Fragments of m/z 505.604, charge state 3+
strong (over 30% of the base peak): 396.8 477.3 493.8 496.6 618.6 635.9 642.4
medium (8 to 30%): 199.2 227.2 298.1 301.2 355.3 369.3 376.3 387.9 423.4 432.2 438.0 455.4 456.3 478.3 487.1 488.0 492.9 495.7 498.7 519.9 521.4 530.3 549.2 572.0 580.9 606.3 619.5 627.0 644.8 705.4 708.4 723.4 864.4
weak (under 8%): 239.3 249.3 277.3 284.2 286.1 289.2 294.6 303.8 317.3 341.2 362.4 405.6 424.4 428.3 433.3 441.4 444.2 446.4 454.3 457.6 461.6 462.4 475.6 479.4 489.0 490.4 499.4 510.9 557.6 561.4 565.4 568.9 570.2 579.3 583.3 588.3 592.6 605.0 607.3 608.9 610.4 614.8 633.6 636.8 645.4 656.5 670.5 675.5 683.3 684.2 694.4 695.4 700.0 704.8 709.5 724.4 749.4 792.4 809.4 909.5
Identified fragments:
635.9 → y(11)-H2O²⁺
477.3 → y(4)
396.8 → y(6)²⁺
606.3 → y(5)
455.4 → b(8)²⁺
530.3 → y(9)²⁺
644.8 → y(11)²⁺
572.0 → y(10)-H2O²⁺
723.4 → b(7)
387.9 → y(6)-H2O²⁺
227.2 → b(2)
705.4 → b(7)-H2O
580.9 → y(10)²⁺
376.3 → y(3)
355.3 → b(3)
519.9 → b(9)²⁺
199.2 → a(2)
478.3 → y(4)+i
610.4 → b(6)
909.5 → b(8)
724.4 → b(7)+i
607.3 → y(5)+i
792.4 → y(6)
289.2 → y(2)
588.3 → y(5)-H2O
Peptide call: IIQTPGLWETSNR
Match confidence: very strong, 99%
Modified residues: none
Chemical formula: C67H107N19O21
Calculated mass: 1513.7889 Da
Matched intensity: 37%
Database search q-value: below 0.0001
Precursor neutral mass: 1513.790 Da

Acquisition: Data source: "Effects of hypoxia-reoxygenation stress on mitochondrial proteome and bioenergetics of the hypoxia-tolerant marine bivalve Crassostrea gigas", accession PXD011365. In terms of species, the sample is from Magallana gigas. Recorded for this sample: material: gill mitochondria; extract: phosphoprotein-enriched mitochondrial proteins. The proteins were cleaved with trypsin. Expect fragment mass errors of up to 0.5 m/z.